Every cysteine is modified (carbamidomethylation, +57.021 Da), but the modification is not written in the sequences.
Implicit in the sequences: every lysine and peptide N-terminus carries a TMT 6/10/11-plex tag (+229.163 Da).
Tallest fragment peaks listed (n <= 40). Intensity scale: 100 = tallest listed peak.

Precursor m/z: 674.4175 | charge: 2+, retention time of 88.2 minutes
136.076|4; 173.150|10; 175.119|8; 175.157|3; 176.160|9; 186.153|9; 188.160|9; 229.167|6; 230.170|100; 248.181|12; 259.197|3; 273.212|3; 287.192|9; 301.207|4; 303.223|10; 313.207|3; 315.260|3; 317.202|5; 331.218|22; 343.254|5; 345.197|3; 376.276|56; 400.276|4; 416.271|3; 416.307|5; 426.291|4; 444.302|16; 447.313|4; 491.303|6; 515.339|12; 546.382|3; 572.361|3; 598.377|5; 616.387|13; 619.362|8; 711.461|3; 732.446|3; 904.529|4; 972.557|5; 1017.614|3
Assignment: TLATIQDK
Conf.: very high, 99%
Not ruled out: none found
Calculated monoisotopic mass: 1346.8175 Da; Precursor mass error: +2.2 ppm; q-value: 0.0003
Matched peaks:
376.276 → y1
491.303 → y2
619.362 → y3
732.446 → y4
904.529 → y6
1017.614 → y7
331.218 → b1
444.302 → b2
515.339 → b3
616.387 → b4
972.557 → b7
426.291 → b2-H2O
598.377 → b4-H2O
711.461 → b5-H2O
303.223 → a1
416.307 → a2
230.170 → cleaved tag

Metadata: Species of origin: Emiliania huxleyi. Proteins were proteolysed with trypsin. Recorded with HCD fragmentation (instrument: Q Exactive HF).